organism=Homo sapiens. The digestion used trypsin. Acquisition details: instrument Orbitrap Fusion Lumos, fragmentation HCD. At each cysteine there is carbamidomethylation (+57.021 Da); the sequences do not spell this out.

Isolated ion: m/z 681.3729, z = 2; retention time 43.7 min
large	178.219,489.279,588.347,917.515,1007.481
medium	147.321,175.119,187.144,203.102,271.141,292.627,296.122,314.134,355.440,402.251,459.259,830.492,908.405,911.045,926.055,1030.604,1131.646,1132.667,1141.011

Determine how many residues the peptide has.
The peptide has 11 residues.

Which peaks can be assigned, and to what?
m/z 175.119: y(1) +R
m/z 402.251: y(3) +QV
m/z 489.279: y(4) +S
m/z 588.347: y(5) +V
m/z 830.492: y(6) +K[+114.0429]
m/z 917.515: y(7) +S
m/z 459.259: y(7)(2+)
m/z 1030.604: y(8) +I
m/z 1131.646: y(9) +T
m/z 314.134: b(3)-H2O
m/z 203.102: a(2)

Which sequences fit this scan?
ETTISK[+114.0429]VSQVR [99%]

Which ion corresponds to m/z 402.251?
The signal at m/z 402.251 is annotated y(3): the last 3 residues (QVR), charge 1+.

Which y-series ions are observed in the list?
y1, y3, y4, y5, y6, y7, y8 and y9.

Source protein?
WD repeat-containing protein 3 (WDR3, Q9UNX4), residues 882 to 892.

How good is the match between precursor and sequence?
Calculated m/z 681.3728 implies an error of +0.2 ppm.